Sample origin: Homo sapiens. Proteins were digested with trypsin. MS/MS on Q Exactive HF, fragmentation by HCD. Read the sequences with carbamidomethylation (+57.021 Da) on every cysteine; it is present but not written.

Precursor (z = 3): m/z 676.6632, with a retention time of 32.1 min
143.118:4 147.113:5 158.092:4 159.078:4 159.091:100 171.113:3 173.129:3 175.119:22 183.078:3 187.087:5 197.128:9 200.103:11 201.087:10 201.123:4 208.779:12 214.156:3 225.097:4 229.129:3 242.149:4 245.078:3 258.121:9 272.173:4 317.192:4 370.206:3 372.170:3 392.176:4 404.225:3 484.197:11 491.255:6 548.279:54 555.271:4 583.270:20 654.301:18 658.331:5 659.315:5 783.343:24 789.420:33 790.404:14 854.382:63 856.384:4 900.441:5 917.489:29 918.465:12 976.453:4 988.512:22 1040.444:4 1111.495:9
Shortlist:
  HM(+15.99)QAVAEAWAQLQGSSAAR [0.99]
Chemical formula: C85H134N28O28S
Calculated monoisotopic mass: 2026.9643 Da
Intensity explained: 85%
Cleavages seen: 13 of 18
Taxon: Homo sapiens
Measured neutral mass: 2026.968 Da
Stretches of unproven order: H1-A4, L12-Q13
Ions assigned:
159.091  imm W
854.382  b8
548.279  y6
789.420  y8
917.489  y9
783.343  b7
175.119  y1
988.512  y10
583.270  b5
654.301  b6
200.103  int QA
484.197  b4
201.087  int AE
1111.495  b10
258.121  int AW
491.255  y5
659.315  y7-NH3
658.331  y7-H2O
900.441  y9-NH3
856.384  b16 2+
242.149  int QL
158.092  y1-NH3
317.192  y3
392.176  b7 2+
555.271  a5
143.118  int AV-CO
229.129  y2-NH3
214.156  int QL-CO
370.206  int QLQ
404.225  y4
171.113  int AV
183.078  int AE-H2O